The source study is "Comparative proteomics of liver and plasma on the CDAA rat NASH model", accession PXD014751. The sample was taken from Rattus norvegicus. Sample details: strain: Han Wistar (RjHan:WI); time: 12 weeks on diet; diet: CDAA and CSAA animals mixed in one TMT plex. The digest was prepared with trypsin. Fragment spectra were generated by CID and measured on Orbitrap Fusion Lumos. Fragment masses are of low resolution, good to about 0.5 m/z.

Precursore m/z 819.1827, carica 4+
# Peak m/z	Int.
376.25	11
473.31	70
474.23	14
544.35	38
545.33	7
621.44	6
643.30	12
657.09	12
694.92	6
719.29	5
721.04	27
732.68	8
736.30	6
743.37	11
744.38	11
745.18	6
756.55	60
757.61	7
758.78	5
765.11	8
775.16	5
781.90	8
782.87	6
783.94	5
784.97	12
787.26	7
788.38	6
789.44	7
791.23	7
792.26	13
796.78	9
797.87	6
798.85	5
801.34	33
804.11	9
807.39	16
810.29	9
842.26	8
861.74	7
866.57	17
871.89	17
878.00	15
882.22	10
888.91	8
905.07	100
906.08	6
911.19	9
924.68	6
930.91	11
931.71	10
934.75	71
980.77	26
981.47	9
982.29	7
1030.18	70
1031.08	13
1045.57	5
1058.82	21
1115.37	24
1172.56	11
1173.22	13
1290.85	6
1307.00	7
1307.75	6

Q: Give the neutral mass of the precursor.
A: Applying (m/z − 1.00728) × 4 yields 3272.702 Da.

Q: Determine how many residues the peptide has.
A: Peptide length = 26 residues.

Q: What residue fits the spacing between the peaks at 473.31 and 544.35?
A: That is a gap of 71.04, so it matches alanine (A) (residue mass 71.04).

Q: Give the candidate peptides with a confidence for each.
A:
#1 (tmt)-DGHFALEELAQAGYEVVGLDWTVAPK(tmt) 99%

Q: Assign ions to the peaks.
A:
m/z 376.25: y1
m/z 473.31: y2
m/z 544.35: y3
m/z 643.30: y4
m/z 1045.57: y7
m/z 882.22: y14 2+
m/z 621.44: b9 2+
m/z 657.09: b10 2+
m/z 721.04: b11 2+
m/z 756.55: b12 2+
m/z 784.97: b13 2+
m/z 866.57: b14 2+
m/z 930.91: b15 2+
m/z 980.77: b16 2+
m/z 1030.18: b17 2+
m/z 1058.82: b18 2+
m/z 1115.37: b19 2+
m/z 1172.56: b20 2+
m/z 981.47: y16 2+ or b7-H2O
m/z 474.23: y2 iso1
m/z 545.33: y3 iso1

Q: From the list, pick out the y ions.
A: y1, y2, y3, y4, y7 and y14.

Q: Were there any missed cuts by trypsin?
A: The peptide contains none.

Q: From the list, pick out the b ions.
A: b9, b10, b11, b12, b13, b14, b15, b16, b17, b18, b19 and b20.